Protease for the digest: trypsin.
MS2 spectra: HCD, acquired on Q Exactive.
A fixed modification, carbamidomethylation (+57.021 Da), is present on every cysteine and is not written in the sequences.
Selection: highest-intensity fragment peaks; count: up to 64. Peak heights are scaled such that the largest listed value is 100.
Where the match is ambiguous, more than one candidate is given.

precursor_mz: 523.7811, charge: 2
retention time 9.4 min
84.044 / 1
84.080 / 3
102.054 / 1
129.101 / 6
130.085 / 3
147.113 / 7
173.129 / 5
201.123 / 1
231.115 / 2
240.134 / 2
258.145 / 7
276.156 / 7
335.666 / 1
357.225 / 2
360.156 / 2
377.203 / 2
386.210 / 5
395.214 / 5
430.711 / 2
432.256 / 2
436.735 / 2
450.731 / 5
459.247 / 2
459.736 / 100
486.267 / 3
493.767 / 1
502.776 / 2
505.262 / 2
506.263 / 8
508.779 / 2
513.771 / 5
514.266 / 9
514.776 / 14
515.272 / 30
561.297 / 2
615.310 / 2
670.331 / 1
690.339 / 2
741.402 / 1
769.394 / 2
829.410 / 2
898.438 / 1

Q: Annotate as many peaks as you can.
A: 147.11 -> y1 +K, 276.16 -> y2 +E, 432.26 -> y3 +R, 561.30 -> y4 +E, 690.34 -> y5 +E, 201.12 -> b2 +SL, 357.23 -> b3 +R, 486.27 -> b4 +E, 615.31 -> b5 +E, 386.21 -> b6(2+) +R, 450.73 -> b7(2+) +E, 129.10 -> y1-18, 130.09 -> y1-17, 258.15 -> y2-18, 829.41 -> y6-17, 377.20 -> b6-18(2+), 173.13 -> a2, 514.78 -> prec-18(2+), 515.27 -> prec-17(2+), 84.04 -> imm. E-18, 84.08 -> imm. K-17, 102.05 -> imm. E

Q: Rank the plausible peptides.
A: SLREEREK
Confidence: 90%
Could also be: none close